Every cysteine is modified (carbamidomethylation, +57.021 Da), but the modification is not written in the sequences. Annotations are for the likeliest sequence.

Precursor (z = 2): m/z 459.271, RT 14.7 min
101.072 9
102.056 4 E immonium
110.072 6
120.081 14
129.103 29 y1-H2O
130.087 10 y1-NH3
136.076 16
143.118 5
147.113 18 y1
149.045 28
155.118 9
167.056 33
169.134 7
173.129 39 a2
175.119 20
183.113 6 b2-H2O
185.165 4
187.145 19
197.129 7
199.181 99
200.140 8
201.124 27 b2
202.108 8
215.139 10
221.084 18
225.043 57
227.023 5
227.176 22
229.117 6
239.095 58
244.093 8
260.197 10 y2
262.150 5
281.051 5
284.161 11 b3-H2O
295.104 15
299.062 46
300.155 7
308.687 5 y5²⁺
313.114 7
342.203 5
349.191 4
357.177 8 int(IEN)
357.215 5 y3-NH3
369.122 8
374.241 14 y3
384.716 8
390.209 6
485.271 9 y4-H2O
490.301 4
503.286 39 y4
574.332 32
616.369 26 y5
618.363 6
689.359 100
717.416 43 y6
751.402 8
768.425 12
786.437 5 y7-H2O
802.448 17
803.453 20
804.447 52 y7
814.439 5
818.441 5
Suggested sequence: LSTIENLK
Estimated confidence: 0.99
Mods: none
Species: Plasmodium falciparum
Stretches of unproven order: none

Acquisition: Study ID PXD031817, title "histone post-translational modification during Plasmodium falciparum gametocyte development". The sample was taken from Plasmodium falciparum 3D7. The study characterizes histone post-translational modifications in Plasmodium falciparum gametocytes across development. Histones were extracted from early (day 4, stage II), middle (day 8, stage III-IV) and late (day 12, stage V) gametocytes and analysed by mass spectrometry. Sample details: strain: 3D7; material: gametocytes; extract: acid-extracted histones, in-gel digest. Enzyme used for proteolysis: trypsin. Note that the instrument was Q Exactive Plus.